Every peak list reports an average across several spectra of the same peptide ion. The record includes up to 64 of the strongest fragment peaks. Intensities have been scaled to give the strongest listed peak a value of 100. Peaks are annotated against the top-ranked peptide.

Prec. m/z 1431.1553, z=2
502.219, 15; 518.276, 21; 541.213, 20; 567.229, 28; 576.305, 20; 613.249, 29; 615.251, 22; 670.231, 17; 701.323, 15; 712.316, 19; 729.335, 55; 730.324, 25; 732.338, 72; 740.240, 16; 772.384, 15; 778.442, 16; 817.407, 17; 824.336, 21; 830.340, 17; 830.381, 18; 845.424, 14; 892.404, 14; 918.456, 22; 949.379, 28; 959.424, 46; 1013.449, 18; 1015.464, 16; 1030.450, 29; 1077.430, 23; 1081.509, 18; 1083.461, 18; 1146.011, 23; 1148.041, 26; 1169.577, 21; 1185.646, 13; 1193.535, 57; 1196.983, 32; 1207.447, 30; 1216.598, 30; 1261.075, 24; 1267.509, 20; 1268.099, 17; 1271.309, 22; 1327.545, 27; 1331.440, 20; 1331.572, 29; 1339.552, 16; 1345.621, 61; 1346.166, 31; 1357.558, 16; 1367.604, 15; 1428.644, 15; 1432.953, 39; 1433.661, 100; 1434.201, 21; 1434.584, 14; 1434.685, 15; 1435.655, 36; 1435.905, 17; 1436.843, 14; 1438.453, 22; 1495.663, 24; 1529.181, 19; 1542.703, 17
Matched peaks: y4 at 518.276, y7 +ELG at 817.407, y8 +T at 918.456, y9 +Y at 1081.509, b5 at 502.219, b8 +AGV at 729.335, b9 +T at 830.381, b10 +E at 959.424, b11 +A at 1030.450, b12 +Y at 1193.535, b15 +GAI at 1434.685, y11-NH3 at 1339.552
Candidate: VTGEDAGVTEAYGAIADC[Carbamidomethyl]YTELGELEK
Match probability: 90%
Chemical formula: C122H189N29O48S; Bonds covered: 11 of 26; Order not fixed by the main ion series: V1-D5, A6-V8, G13-I15, A16-C18, E21-G23, E24-K27

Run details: The sample is from Zea mays. Spectra were acquired by CID fragmentation.